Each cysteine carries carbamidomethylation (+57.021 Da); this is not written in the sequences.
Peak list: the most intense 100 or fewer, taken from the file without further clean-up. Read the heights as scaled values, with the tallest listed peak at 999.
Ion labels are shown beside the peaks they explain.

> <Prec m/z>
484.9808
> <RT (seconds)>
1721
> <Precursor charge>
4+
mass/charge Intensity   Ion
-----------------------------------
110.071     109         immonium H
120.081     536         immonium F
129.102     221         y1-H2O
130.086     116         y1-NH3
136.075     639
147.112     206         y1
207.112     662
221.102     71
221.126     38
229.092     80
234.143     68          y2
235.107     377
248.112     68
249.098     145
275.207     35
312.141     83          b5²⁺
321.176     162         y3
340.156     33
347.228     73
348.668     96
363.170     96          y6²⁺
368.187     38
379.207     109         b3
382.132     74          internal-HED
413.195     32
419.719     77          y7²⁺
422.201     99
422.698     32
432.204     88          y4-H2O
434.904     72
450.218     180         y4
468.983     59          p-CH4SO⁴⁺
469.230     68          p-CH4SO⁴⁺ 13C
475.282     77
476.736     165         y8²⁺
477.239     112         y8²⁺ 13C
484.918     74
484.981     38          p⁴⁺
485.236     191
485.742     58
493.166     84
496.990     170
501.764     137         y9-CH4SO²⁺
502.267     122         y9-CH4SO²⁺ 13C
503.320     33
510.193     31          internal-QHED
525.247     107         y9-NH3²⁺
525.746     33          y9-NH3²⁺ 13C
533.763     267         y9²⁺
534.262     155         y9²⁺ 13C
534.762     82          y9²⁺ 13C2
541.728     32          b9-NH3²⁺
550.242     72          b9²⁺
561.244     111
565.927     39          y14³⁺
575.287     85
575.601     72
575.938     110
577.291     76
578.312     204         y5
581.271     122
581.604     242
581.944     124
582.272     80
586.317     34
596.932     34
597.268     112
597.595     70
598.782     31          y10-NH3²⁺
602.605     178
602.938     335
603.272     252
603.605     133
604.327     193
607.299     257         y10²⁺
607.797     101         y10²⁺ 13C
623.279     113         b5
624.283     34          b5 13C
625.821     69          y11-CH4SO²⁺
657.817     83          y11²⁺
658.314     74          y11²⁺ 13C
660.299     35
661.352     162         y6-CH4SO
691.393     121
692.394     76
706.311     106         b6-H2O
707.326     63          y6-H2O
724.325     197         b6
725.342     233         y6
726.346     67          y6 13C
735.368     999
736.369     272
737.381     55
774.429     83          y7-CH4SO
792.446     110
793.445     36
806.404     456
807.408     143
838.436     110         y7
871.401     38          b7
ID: LQHEDTFNNLM[Oxidation]KESSK (almost certain)
Elemental formula: C81H129N23O30S
Monoisotopic mass: 1935.8996 Da
Precursor error: -2.9 ppm
From protein: Acetyl-coenzyme A thioesterase (ACOT12, Q8WYK0)
Protein positions: 148-163
Neutral mass: 1935.894 Da
Order taken from the database: L1-Q2, E4-D5

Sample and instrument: The sample is from Homo sapiens. Protease for the digest: trypsin. Fragmentation: HCD.